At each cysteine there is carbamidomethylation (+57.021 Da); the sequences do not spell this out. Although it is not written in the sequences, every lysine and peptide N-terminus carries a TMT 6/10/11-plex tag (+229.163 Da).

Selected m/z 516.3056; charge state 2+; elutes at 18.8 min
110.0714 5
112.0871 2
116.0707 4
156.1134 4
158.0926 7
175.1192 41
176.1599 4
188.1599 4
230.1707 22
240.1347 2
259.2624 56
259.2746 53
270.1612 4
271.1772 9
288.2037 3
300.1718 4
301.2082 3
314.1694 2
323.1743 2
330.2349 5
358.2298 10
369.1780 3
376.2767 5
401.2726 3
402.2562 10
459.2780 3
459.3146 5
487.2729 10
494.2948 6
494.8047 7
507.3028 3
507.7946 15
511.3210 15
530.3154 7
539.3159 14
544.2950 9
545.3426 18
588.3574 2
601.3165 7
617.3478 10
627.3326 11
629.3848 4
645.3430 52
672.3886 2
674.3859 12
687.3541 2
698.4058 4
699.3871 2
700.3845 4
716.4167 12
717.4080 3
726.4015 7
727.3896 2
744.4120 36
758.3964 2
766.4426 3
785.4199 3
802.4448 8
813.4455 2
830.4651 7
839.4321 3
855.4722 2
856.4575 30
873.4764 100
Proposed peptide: QEGTVIR, probability 99%
Modified residues: only the fixed ones; Molecular formula: C41[13C]4H79N12[15N]O14; Theoretical neutral mass: 1030.5974 Da; Bond coverage: 6 of 6; Protein match: Ribonuclease R (rnr, O32231)
Fragment matches:
175.12  y1
288.20  y2
545.34  y5
674.39  y6
358.23  b1
487.27  b2
544.30  b3
645.34  b4
744.41  b5
158.09  y1-17
271.18  y2-17
627.33  b4-18
726.40  b5-18
727.39  b5-17
330.23  a1
459.28  a2
617.35  a4
716.42  a5
507.30  prec-18(2+)
507.79  prec-17(2+)
112.09  imm. R-17
230.17  intact tag

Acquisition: Origin (species): Bacillus subtilis PY79. The sample: strain: PY79; material: mature spores; extract: high pH reversed-phase peptide fraction; fraction: 1. Peptides were generated by digestion with trypsin. MS used: Orbitrap Fusion.